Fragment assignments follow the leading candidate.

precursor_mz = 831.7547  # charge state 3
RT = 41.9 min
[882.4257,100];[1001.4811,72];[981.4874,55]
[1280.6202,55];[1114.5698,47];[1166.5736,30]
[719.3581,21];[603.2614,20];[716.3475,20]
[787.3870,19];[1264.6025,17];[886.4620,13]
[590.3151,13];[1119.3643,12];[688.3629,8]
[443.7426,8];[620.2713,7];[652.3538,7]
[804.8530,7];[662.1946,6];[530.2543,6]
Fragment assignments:
590.3151	y5
603.2614	b6
652.3538	b7-CH4SO
716.3475	b7
719.3581	y6
787.3870	b8
882.4257	y7
886.4620	b9
981.4874	y8
1001.4811	b10
1114.5698	b11
1166.5736	y10
1280.6202	y11
Putative peptide: LGPGMM[Oxidation]IAVDLVNGQVYENTEVK, probability 55%; alternatively LGPGM[Oxidation]MIAVDLVNGQVYENTEVK, probability 45%
Precursor neutral mass: 2492.242 Da

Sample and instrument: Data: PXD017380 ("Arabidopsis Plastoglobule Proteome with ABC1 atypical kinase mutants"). The sample was obtained from Arabidopsis thaliana. Experimental condition: strain: Col-0; time: 2.5 weeks growth; medium: soil, 16 hour photoperiod. Protein cleavage by trypsin. Measurements were performed with Q Exactive as the instrument.